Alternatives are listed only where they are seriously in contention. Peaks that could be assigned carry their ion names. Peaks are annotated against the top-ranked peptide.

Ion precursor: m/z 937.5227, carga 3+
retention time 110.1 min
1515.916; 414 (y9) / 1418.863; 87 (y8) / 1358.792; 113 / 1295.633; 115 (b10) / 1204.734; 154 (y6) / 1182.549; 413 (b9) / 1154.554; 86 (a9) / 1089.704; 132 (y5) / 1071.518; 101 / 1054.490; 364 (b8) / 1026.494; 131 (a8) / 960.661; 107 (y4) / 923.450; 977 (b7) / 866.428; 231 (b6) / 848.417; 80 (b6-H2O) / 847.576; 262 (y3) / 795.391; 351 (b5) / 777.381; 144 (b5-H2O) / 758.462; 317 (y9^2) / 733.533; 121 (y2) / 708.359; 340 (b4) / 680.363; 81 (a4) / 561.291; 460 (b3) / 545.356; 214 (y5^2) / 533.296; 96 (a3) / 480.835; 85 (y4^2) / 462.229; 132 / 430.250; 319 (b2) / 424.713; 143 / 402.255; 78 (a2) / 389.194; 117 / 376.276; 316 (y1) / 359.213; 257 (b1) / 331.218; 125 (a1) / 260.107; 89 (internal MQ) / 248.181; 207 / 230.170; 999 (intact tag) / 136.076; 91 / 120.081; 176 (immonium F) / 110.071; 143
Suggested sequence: (tmt)-EAMFSAGMQLPTLDEINK(tmt)K(tmt) 0.99
Calculated mass: 2809.5327 Da
Backbone bonds with an ion: 17 of 18
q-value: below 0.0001
From protein: RNA polymerase-associated protein RTF1 homolog (RTF1, Q92541)
Location: 457-475
Measured neutral mass: 2809.546 Da
Order not shown by the fragments: T12-L13

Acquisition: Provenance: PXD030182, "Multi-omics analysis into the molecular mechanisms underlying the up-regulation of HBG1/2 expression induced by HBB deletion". Taxon: Homo sapiens. Recorded for this sample: strain: HUDEP2; material: cells; mixed conditions: wild type and HBB knockout. Digest: trypsin. Acquisition: HCD on LTQ Orbitrap.